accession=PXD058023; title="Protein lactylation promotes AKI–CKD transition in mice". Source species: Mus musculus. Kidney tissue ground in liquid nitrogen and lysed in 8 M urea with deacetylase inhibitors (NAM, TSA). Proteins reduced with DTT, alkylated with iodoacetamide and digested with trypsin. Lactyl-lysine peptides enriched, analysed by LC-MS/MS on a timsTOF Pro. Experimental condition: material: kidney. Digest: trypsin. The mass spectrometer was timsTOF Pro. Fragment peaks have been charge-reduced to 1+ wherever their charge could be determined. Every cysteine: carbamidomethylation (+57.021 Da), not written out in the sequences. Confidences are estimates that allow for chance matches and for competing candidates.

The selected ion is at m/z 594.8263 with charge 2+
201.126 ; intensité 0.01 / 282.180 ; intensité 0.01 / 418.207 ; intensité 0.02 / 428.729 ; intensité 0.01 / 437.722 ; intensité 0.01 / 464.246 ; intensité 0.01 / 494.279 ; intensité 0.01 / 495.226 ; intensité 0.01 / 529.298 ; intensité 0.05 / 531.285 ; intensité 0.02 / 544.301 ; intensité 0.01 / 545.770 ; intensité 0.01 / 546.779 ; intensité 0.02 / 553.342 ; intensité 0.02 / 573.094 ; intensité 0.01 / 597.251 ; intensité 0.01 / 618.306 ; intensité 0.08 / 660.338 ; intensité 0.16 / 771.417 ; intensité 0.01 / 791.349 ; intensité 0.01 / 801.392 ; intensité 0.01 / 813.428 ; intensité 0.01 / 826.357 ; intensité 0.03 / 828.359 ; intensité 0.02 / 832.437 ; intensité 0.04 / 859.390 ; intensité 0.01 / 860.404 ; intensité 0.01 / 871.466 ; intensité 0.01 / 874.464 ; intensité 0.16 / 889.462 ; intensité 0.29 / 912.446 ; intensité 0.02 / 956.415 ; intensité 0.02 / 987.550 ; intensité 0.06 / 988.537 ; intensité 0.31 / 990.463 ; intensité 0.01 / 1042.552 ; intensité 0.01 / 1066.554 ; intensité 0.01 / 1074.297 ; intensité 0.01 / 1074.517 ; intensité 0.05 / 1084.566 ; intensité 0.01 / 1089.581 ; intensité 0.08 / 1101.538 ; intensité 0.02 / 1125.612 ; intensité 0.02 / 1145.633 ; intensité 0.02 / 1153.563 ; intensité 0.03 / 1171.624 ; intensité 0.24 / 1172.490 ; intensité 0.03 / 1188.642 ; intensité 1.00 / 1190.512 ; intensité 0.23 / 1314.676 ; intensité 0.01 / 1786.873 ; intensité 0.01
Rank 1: VTVGK(+86.04)DDIQK (90%)
Elemental formula: C51H89N13O19 | Mass error: -1.4 ppm | Explained intensity: 57% | Bonds covered: 7 of 9 | Protein: Myosin-11 (Myh11, O08638) | Position in protein: 69-78 | Organism: Mus musculus | Precursor neutral mass: 1187.638 Da | Order not shown by the fragments: I8-Q9
Peak assignments: b2 201.126; b3-H2O 282.180; b5-H2O 553.342; y5 618.306; b7 801.392; y6 832.437; y7-H2O 871.466; y7 889.462; y8 988.537; b9 1042.552; y9 1089.581; prec 1188.642